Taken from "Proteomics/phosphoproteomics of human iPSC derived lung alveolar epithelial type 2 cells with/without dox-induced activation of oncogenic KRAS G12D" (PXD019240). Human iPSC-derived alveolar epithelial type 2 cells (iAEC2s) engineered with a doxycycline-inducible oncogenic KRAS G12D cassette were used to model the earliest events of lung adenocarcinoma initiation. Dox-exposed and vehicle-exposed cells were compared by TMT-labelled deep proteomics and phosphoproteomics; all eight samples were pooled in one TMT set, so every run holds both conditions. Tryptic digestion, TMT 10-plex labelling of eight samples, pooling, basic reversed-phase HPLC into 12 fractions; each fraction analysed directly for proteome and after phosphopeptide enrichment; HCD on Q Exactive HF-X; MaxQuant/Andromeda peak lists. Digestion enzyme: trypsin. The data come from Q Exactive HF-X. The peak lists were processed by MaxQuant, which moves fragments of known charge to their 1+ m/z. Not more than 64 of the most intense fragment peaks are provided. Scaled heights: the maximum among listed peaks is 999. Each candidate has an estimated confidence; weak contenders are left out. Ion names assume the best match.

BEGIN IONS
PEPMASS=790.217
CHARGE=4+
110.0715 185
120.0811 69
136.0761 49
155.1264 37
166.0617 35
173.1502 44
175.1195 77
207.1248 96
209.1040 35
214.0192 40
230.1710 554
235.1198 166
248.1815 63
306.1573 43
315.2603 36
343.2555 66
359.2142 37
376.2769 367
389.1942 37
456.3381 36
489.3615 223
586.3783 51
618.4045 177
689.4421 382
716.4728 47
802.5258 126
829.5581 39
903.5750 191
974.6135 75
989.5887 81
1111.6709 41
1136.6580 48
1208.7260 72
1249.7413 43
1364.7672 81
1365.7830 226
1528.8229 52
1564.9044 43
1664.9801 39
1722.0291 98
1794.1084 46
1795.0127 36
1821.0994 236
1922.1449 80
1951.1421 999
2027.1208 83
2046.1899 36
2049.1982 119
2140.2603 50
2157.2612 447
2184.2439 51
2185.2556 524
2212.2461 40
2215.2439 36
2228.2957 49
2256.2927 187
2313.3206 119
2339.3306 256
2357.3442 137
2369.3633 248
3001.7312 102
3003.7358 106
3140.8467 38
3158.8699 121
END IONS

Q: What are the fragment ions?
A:
- imm. H, 110.0715
- imm. F, 120.0811
- whole tag, 230.1710
- int PHA, 306.1573
- b1, 359.2142
- y1, 376.2769
- y2, 489.3615
- int LDK(+229.16), 586.3783
- y3, 618.4045
- y4, 689.4421
- b2, 716.4728
- y5, 802.5258
- b3, 829.5581
- y6, 903.5750
- y7, 974.6135
- b4, 989.5887
- y8, 1111.6709
- b5, 1136.6580
- y9, 1208.7260
- b6, 1249.7413
- b7, 1364.7672
- b8, 1722.0291
- y12, 1794.1084
- b9, 1821.0994
- b12, 2184.2439
- b14-NH3, 2339.3306

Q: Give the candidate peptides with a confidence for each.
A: {"(+229.16)-EK(+229.16)LC(+57.02)FLDK(+229.16)VEPHATIAEIK(+229.16)": "99%"}

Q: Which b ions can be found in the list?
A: b1, b2, b3, b4, b5, b6, b7, b8, b9 and b12.

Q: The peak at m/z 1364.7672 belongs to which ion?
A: The signal at m/z 1364.7672 is annotated b7: the first 7 residues (EKLCFLD), charge 1+.